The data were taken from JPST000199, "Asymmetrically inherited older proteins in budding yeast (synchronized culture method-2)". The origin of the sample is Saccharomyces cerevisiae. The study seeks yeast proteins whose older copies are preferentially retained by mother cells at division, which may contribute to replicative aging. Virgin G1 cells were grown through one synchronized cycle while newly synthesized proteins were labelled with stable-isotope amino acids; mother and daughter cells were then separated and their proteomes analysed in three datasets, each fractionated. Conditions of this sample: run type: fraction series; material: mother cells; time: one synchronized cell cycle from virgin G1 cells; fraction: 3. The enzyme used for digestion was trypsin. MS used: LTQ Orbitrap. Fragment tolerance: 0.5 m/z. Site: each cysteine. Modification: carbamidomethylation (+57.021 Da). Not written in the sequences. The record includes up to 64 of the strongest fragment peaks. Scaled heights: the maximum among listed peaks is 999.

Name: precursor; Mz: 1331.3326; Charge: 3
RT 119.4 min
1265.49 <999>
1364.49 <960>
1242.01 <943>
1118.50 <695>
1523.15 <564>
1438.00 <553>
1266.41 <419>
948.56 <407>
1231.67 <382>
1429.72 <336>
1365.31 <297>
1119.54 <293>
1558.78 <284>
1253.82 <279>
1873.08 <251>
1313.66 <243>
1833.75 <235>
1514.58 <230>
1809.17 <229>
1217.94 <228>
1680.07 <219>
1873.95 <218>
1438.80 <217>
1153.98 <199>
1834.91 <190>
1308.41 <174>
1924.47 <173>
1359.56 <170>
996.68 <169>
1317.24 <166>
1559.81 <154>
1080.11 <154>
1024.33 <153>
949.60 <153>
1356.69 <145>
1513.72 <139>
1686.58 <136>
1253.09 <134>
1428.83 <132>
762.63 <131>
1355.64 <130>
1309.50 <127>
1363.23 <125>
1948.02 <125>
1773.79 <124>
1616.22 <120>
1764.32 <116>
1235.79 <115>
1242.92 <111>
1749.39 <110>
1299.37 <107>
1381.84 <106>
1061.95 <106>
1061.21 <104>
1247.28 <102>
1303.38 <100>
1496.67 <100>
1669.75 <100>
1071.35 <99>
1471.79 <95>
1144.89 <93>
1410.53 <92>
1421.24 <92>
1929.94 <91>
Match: GPDPEVYQHEIPGGQLTNLLFQAQQLGLGEQWAETK
Probability: 90%
Runners-up: none
PTMs: none | Bonds covered: 15 of 35 | Residues whose order the peaks leave open: G1-D3, P4-E5, V6-E10, P12-L20, G27-L28, G29-E30, W32-E34, T35-K36
Peak labels:
y8	948.56
y8 M+1	949.60
b20^2+	1080.11
y10	1118.50
y10 M+1	1119.54
b21^2+	1153.98
b22^2+	1217.94
y11	1231.67
y33^3+	1242.01
b23^2+	1253.09
b11	1265.49
b11 M+1	1266.41
b24^2+	1317.24
y12	1359.56
y25^2+	1364.49
y26^2+	1421.24
b26-H2O^2+	1428.83
b26^2+	1438.00
b28-H2O^2+	1513.72
b28^2+	1523.15
y14	1558.78
y14 M+1	1559.81
b30^2+	1616.22
y15-NH3	1669.75
b31^2+	1680.07
y15	1686.58
y31^2+	1749.39
y16	1833.75
y16 M+1	1834.91
b34^2+	1873.08
y17-NH3	1929.94